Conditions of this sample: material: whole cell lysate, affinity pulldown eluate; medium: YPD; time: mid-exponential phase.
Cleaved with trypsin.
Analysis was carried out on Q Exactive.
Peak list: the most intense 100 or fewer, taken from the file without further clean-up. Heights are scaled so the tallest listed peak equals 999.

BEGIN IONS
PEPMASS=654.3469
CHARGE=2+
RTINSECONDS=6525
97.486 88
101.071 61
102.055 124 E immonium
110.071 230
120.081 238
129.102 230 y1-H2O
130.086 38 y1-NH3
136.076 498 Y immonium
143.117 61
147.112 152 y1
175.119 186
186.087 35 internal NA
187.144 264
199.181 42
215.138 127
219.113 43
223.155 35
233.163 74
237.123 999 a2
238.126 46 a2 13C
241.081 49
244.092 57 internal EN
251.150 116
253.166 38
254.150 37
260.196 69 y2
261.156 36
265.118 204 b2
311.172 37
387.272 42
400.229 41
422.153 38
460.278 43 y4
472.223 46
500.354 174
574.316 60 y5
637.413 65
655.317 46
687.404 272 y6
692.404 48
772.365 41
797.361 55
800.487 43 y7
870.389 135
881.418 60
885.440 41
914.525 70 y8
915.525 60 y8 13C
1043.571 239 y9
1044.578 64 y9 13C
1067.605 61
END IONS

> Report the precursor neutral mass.
First m/z − 1.00728, then × 2: 1306.679 Da.

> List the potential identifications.
TYENILNAELK - firm

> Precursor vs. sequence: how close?
The error is +1.8 ppm relative to the theoretical m/z of 654.3457.